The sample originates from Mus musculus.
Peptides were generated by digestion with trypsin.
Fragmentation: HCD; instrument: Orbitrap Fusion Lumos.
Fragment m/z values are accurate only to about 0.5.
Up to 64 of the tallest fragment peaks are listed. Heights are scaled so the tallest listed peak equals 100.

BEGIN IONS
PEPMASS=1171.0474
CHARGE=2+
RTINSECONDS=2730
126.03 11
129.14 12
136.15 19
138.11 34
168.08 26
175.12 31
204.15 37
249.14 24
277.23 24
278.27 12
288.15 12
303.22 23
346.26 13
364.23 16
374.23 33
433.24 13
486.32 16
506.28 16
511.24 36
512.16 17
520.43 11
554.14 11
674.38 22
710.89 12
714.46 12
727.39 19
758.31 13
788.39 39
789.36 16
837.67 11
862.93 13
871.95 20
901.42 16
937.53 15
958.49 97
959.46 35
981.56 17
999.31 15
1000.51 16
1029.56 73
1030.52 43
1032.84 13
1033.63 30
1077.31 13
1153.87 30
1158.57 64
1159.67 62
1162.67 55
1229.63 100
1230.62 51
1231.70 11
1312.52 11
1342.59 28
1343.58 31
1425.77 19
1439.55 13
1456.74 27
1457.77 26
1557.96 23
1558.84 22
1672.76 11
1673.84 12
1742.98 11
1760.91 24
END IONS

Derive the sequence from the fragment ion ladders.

Precursor (2+) at m/z 1171.0474: neutral mass 2340.080 Da.

y series, read from the C-terminus, beginning at water plus a proton (19.018):
y1 175.12: +156.10 = R
y2 303.22: +128.10 = K/Q
y3 374.23: +71.01 = A
y4 511.24: +137.01 = H
y5 674.38: +163.14 = Y
y6 788.39: +114.01 = N
y7 901.42: +113.03 = L/I
y8 958.49: +57.07 = G
y9 1029.56: +71.07 = A
y10 1158.57: +129.01 = E
y11 1229.63: +71.06 = A
y12 1342.59: +112.96 = L/I
y13 1456.74: +114.15 = N
y14 1557.96: +101.22 = T
y15 1672.76: +114.80 = D
Last y -> MH+ (whole peptide): 668.33 = a gap that this step does not resolve

We read the b series from the N-terminus, starting from a proton (1.007):
b2 277.23: +276.22 = a gap consistent with E + F, or E + M(+15.99), or L/I + Y
b3 364.23: +87.00 = S
b? 999.31: +635.08 = a gap that this step does not resolve
b? 1312.52: +313.21 = a gap that this step does not resolve

Given the precursor mass, the b ion at 364.23 and the y ion at 1672.76 break bonds that are 305.10 apart: a gap that this step does not resolve

Partial sequence: [276.22]S[305.10]DTNLAEAGLNYHA(K/Q)R. I and L are not distinguished.

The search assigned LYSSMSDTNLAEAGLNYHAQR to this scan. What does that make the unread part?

LY accounts for the 276.22 gap (calc. 276.147).
SMS accounts for the 305.10 gap (calc. 305.105).
The whole peptide comes to 2340.080 Da, against 2340.080 measured.

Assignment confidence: secure
Peak identities:
imm(Y) 136.15
y1 175.12
a2 249.14
b2 277.23
y2 303.22
b3-H2O 346.26
b3 364.23
y3 374.23
b4-H2O 433.24
y4 511.24
y5 674.38
y6 788.39
y6 iso1 789.36
y7 901.42
y8 958.49
y8 iso1 959.46
b9 999.31
y9 1029.56
y9 iso1 1030.52
y10 1158.57
y11 1229.63
y11 iso1 1230.62
b12 1312.52
y12 1342.59
y13 1456.74
y13 iso1 1457.77
y14 1557.96
y14 iso1 1558.84
y15 1672.76
y15 iso1 1673.84